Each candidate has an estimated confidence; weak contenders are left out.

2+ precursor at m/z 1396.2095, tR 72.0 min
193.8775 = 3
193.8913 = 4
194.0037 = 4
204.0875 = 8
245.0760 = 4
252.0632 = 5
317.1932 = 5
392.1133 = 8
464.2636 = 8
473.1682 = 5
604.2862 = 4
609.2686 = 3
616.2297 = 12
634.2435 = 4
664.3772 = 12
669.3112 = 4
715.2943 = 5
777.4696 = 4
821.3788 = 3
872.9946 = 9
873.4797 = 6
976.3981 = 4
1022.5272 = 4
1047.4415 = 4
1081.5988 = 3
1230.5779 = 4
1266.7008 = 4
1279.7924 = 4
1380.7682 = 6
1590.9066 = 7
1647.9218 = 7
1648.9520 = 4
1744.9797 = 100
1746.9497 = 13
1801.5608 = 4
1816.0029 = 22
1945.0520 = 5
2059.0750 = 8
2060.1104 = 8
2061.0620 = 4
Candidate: ELDEM[Oxidation]VNEAPGPINFTQLLSLFAAR
Posterior probability: 99%
Chemical formula: C124H195N31O40S; Matched intensity: 72%; Cleavages seen: 13 of 24; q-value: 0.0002; Protein: Myosin regulatory light chain (A0A9E7YWL6); Neutral mass: 2790.404 Da; Order not shown by the fragments: E1-M5, P12-I13, F15-L18, S20-L21, A23-R25
Fragment ions: y16 = 1744.9797 | y17 = 1816.0029 | y6 = 664.3772 | b5-H2O = 616.2297 | y16²⁺ = 872.9946 | y4 = 464.2636 | int(DEM[Oxidation]) = 392.1133 | y19 = 2059.0750 | y14 = 1590.9066 | y15 = 1647.9218 | y12 = 1380.7682 | b6-H2O = 715.2943 | y18 = 1945.0520 | y3 = 317.1932 | b5 = 634.2435 | y11 = 1266.7008 | b8 = 976.3981 | b6-CH4SO = 669.3112 | int(DE) = 245.0760 | y7 = 777.4696 | b9 = 1047.4415

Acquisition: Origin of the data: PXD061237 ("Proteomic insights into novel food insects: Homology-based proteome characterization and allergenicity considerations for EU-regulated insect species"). Recorded for this sample: material: dried whole insect powder. Proteolysis: trypsin. The data come from Q Exactive HF.